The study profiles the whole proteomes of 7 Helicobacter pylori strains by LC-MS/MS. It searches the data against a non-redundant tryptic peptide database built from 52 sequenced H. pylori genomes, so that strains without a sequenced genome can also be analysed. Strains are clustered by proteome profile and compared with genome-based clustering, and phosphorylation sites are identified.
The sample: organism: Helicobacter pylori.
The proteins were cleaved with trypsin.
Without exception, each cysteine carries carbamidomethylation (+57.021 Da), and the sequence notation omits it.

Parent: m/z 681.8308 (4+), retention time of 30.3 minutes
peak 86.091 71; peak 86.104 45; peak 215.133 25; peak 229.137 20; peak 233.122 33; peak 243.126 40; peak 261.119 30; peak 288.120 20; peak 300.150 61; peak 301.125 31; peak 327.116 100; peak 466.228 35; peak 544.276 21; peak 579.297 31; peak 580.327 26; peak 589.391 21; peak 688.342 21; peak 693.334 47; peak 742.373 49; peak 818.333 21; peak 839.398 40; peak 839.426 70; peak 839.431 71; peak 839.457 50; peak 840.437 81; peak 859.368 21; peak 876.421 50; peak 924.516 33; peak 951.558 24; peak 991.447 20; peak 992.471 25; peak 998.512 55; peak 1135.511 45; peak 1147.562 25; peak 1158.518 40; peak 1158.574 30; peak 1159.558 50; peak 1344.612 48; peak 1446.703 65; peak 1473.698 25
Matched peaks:
466.23	y4+
742.37	y6+ +YL
839.43	y7+ +P
300.15	b3+ +DAI
1135.51	b9+
1446.70	b12+ +PLT
1158.57	b20++
Possible sequences:
#1 DAIEWCGFRPLTPNDIPYLGFDK (fairly confident)
Monoisotopic mass: 2723.3054 Da
Matched intensity: 22%
Bond coverage: 7 of 22
Precursor neutral mass: 2723.294 Da